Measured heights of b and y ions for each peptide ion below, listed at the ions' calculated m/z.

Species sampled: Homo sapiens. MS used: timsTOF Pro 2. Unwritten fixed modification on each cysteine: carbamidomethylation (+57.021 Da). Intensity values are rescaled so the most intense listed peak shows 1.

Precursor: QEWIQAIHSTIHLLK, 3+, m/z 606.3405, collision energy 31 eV
moz=258.108; abundance=0.335; annotation=b2
moz=260.197; abundance=0.163; annotation=y2
moz=373.281; abundance=0.115; annotation=y3
moz=406.255; abundance=0.141; annotation=y7++
moz=444.188; abundance=0.156; annotation=b3
moz=474.785; abundance=0.192; annotation=y8++
moz=503.759; abundance=0.160; annotation=b8++
moz=510.340; abundance=0.115; annotation=y4
moz=531.327; abundance=0.172; annotation=y9++
moz=557.272; abundance=0.201; annotation=b4
moz=566.846; abundance=1.000; annotation=y10++
moz=623.424; abundance=0.109; annotation=y5
moz=630.875; abundance=0.457; annotation=y11++
moz=685.330; abundance=0.073; annotation=b5
moz=687.417; abundance=0.329; annotation=y12++
moz=724.472; abundance=0.128; annotation=y6
moz=756.367; abundance=0.109; annotation=b6
moz=779.412; abundance=0.179; annotation=b13++
moz=780.456; abundance=0.220; annotation=y13++
moz=811.504; abundance=0.141; annotation=y7
moz=835.954; abundance=0.077; annotation=b14++
moz=844.978; abundance=0.131; annotation=y14++
moz=948.562; abundance=0.032; annotation=y8

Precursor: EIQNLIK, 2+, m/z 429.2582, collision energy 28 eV
moz=260.197; abundance=0.162; annotation=y2
moz=371.193; abundance=0.559; annotation=b3
moz=373.281; abundance=0.471; annotation=y3
moz=487.324; abundance=1.000; annotation=y4
moz=598.320; abundance=0.471; annotation=b5
moz=615.382; abundance=0.882; annotation=y5
moz=711.404; abundance=0.353; annotation=b6
moz=728.466; abundance=0.662; annotation=y6

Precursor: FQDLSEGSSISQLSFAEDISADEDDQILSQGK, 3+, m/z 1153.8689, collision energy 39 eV
moz=332.193; abundance=0.346; annotation=y3
moz=391.161; abundance=0.371; annotation=b3
moz=419.225; abundance=1.000; annotation=y4
moz=504.245; abundance=0.396; annotation=b4
moz=532.309; abundance=0.931; annotation=y5
moz=591.277; abundance=0.333; annotation=b5
moz=645.393; abundance=0.283; annotation=y6
moz=659.810; abundance=0.264; annotation=y12++
moz=703.326; abundance=0.164; annotation=y13++
moz=720.320; abundance=0.151; annotation=b6
moz=759.868; abundance=0.063; annotation=y14++
moz=817.381; abundance=0.126; annotation=y15++
moz=864.373; abundance=0.277; annotation=b8
moz=881.903; abundance=0.264; annotation=y16++
moz=888.479; abundance=0.327; annotation=y8
moz=917.421; abundance=0.302; annotation=y17++
moz=990.955; abundance=0.151; annotation=y18++
moz=1003.505; abundance=0.314; annotation=y9
moz=1034.471; abundance=0.340; annotation=y19++
moz=1064.490; abundance=0.289; annotation=b10
moz=1132.548; abundance=0.201; annotation=y10
moz=1151.521; abundance=0.195; annotation=b11
moz=1247.575; abundance=0.069; annotation=y11
moz=1255.101; abundance=0.271; annotation=y23++
moz=1318.612; abundance=0.195; annotation=y12
moz=1392.664; abundance=0.138; annotation=b13
moz=1405.644; abundance=0.069; annotation=y13

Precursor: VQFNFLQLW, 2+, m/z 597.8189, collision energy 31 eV
moz=205.097; abundance=0.797; annotation=y1
moz=228.134; abundance=0.638; annotation=b2
moz=318.181; abundance=0.319; annotation=y2
moz=375.203; abundance=1.000; annotation=b3
moz=489.246; abundance=0.522; annotation=b4
moz=636.314; abundance=0.159; annotation=b5
moz=749.398; abundance=0.565; annotation=b6
moz=877.457; abundance=0.145; annotation=b7
moz=990.541; abundance=0.812; annotation=b8

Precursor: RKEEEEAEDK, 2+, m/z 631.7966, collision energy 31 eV
moz=262.140; abundance=1.000; annotation=y2
moz=285.203; abundance=0.187; annotation=b2
moz=391.182; abundance=0.300; annotation=y3
moz=414.246; abundance=0.327; annotation=b3
moz=462.219; abundance=0.213; annotation=y4
moz=543.289; abundance=0.280; annotation=b4
moz=591.262; abundance=0.160; annotation=y5
moz=672.331; abundance=0.393; annotation=b5
moz=720.305; abundance=0.353; annotation=y6
moz=801.374; abundance=0.553; annotation=b6
moz=849.347; abundance=0.067; annotation=y7
moz=872.411; abundance=0.413; annotation=b7
moz=1001.453; abundance=0.640; annotation=b8
moz=1106.485; abundance=0.073; annotation=y9
moz=1116.480; abundance=0.133; annotation=b9

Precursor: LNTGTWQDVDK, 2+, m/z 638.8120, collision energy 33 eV
moz=228.134; abundance=0.853; annotation=b2
moz=262.140; abundance=0.610; annotation=y2
moz=329.182; abundance=0.537; annotation=b3
moz=361.208; abundance=0.453; annotation=y3
moz=476.235; abundance=1.000; annotation=y4
moz=487.251; abundance=0.432; annotation=b5
moz=604.294; abundance=0.579; annotation=y5
moz=673.330; abundance=0.105; annotation=b6
moz=790.373; abundance=0.547; annotation=y6
moz=891.421; abundance=0.484; annotation=y7
moz=948.442; abundance=0.737; annotation=y8
moz=1049.490; abundance=0.137; annotation=y9
moz=1163.533; abundance=0.295; annotation=y10

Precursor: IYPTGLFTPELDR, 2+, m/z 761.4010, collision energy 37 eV
moz=277.155; abundance=0.491; annotation=b2
moz=403.230; abundance=0.370; annotation=y3
moz=475.255; abundance=0.370; annotation=b4
moz=532.273; abundance=0.426; annotation=y4
moz=532.277; abundance=0.722; annotation=b5
moz=629.325; abundance=1.000; annotation=y5
moz=645.361; abundance=0.120; annotation=b6
moz=730.373; abundance=0.602; annotation=y6
moz=792.429; abundance=0.093; annotation=b7
moz=877.441; abundance=0.648; annotation=y7
moz=893.477; abundance=0.324; annotation=b8
moz=990.525; abundance=0.417; annotation=y8
moz=990.529; abundance=0.306; annotation=b9
moz=1047.547; abundance=0.093; annotation=y9
moz=1148.595; abundance=0.093; annotation=y10
moz=1245.647; abundance=0.213; annotation=y11

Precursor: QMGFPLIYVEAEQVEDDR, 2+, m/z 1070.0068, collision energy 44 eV
moz=290.146; abundance=0.284; annotation=y2
moz=405.173; abundance=0.125; annotation=y3
moz=534.215; abundance=1.000; annotation=y4
moz=633.284; abundance=0.250; annotation=y5
moz=761.342; abundance=0.136; annotation=y6
moz=890.385; abundance=0.625; annotation=y7
moz=961.422; abundance=0.750; annotation=y8
moz=1090.465; abundance=0.568; annotation=y9
moz=1189.533; abundance=0.443; annotation=y10
moz=1352.596; abundance=0.364; annotation=y11